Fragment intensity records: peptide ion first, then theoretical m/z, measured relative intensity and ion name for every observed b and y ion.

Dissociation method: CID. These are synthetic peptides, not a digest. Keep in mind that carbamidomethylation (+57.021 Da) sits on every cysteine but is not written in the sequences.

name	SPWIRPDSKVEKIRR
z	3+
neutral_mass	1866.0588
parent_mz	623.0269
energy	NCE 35
175.119 3 <y1>;
185.092 1 <b2>;
222.656 1 <y3^2>;
286.703 17 <y4^2>;
320.682 1 <b5^2>;
331.220 2 <y2>;
351.224 4 <y5^2>;
369.208 1 <b6^2>;
371.171 9 <b3>;
400.759 12 <y6^2>;
426.722 2 <b7^2>;
444.304 7 <y3>;
464.806 3 <y7^2>;
470.238 2 <b8^2>;
484.255 3 <b4>;
508.322 83 <y8^2>;
534.285 4 <b9^2>;
565.836 6 <y9^2>;
572.399 10 <y4>;
583.819 7 <b10^2>;
614.362 12 <y10^2>;
640.357 7 <b5>;
648.341 6 <b11^2>;
692.413 3 <y11^2>;
701.442 9 <y5>;
712.388 8 <b12^2>;
737.409 1 <b6>;
748.955 12 <y12^2>;
768.930 4 <b13^2>;
800.510 4 <y6>;
846.981 100 <b14^2>;
852.436 68 <b7>;
928.605 1 <y7>;
939.468 2 <b8>;
1015.637 1 <y8>;
1067.563 6 <b9>;
1130.664 1 <y9>;
1166.632 2 <b10>;
1227.717 1 <y10>;
1295.674 5 <b11>;
1423.769 1 <b12>;
1536.853 1 <b13>

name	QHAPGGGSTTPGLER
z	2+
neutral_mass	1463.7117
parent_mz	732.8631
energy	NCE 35
266.125 7 <b2>;
303.143 1 <b7^2>;
304.162 2 <y2>;
337.162 19 <b3>;
346.659 1 <b8^2>;
387.211 1 <y7^2>;
397.183 1 <b9^2>;
417.246 1 <y3>;
434.215 1 <b4>;
459.238 1 <y9^2>;
474.267 4 <y4>;
491.236 1 <b5>;
496.233 1 <b11^2>;
516.259 2 <y11^2>;
524.744 2 <b12^2>;
548.258 1 <b6>;
564.786 24 <y12^2>;
571.320 30 <y5>;
581.286 1 <b13^2>;
600.304 24 <y13^2>;
605.279 1 <b7>;
645.807 2 <b14^2>;
668.834 9 <y14^2>;
672.367 6 <y6>;
692.311 3 <b8>;
773.415 5 <y7>;
793.359 2 <b9>;
860.447 6 <y8>;
894.406 3 <b10>;
917.469 4 <y9>;
974.490 3 <y10>;
991.459 1 <b11>;
1031.512 6 <y11>;
1048.481 1 <b12>;
1128.564 100 <y12>;
1161.565 1 <b13>;
1199.601 29 <y13>;
1290.607 2 <b14>;
1336.660 2 <y14>

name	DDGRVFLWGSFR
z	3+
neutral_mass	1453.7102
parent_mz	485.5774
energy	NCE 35
175.119 5 <y1>;
205.113 1 <y3^2>;
231.061 3 <b2>;
272.130 1 <b5^2>;
288.083 1 <b3>;
322.187 5 <y2>;
326.664 52 <y5^2>;
345.664 7 <b6^2>;
383.206 12 <y6^2>;
402.206 44 <b7^2>;
409.219 13 <y3>;
444.184 3 <b4>;
456.740 4 <y7^2>;
466.241 100 <y4>;
495.246 28 <b8^2>;
506.274 1 <y8^2>;
523.756 14 <b9^2>;
543.252 5 <b5>;
567.272 3 <b10^2>;
584.325 1 <y9^2>;
612.835 23 <y10^2>;
640.807 1 <b11^2>;
652.320 52 <y5>;
670.349 1 <y11^2>;
690.321 15 <b6>;
765.404 5 <y6>;
803.405 43 <b7>;
912.473 1 <y7>;
989.484 1 <b8>;
1046.505 1 <b9>;
1133.537 1 <b10>